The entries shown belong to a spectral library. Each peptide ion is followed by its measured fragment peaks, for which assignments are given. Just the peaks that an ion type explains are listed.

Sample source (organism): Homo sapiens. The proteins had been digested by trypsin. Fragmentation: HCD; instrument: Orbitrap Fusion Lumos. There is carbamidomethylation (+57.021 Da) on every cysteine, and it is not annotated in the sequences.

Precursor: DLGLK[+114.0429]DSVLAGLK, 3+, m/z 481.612
'129.10' '9' = y1-H2O; '143.12' '16' = internal-LG-CO; '147.11' '14' = y1; '171.11' '6' = internal-LG; '201.12' '100' = a2; '229.12' '11' = b2; '242.15' '7' = internal-LAG; '260.20' '7' = y2; '286.14' '8' = b3; '317.22' '14' = y3
'388.26' '28' = y4; '413.25' '14' = internal-GLK[+114.0429]; '501.34' '35' = y5; '522.81' '17' = y9²⁺; '600.40' '10' = y6; '687.43' '14' = y7; '802.47' '37' = y8
Estimated probability: 0.99

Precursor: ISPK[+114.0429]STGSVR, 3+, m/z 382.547
'173.13' '63' = a2; '175.12' '36' = y1; '201.12' '56' = b2; '361.22' '19' = y3; '418.24' '68' = y4; '464.25' '15' = y8-H2O²⁺; '473.26' '73' = y8²⁺; '519.29' '34' = y5; '606.32' '100' = y6; '848.46' '30' = y7
Estimated probability: 0.99

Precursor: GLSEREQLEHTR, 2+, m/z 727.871
'143.12' '7' = a2; '175.12' '28' = y1; '276.16' '8' = y2; '413.22' '30' = y3; '534.78' '24' = y8²⁺; '590.29' '7' = b10²⁺; '634.30' '8' = y10-NH3²⁺; '655.35' '7' = y5; '718.87' '33' = parent-H2O²⁺; '719.36' '100' = parent-NH3²⁺
'783.41' '11' = y6; '912.45' '10' = y7; '1042.51' '31' = b9; '1179.57' '9' = b10
Estimated probability: 0.99

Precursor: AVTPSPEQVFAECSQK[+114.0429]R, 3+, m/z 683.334
'171.11' '65' = b2; '272.16' '53' = b3; '355.16' '43' = internal-PEQ; '417.26' '37' = y2; '454.23' '38' = internal-PEQV; '632.34' '42' = y4; '792.38' '67' = y5; '796.88' '60' = y12²⁺; '840.39' '32' = y13²⁺; '888.92' '100' = y14²⁺
'921.42' '58' = y6; '939.44' '76' = y15²⁺; '992.45' '89' = y7; '1139.53' '89' = y8
Estimated probability: 0.99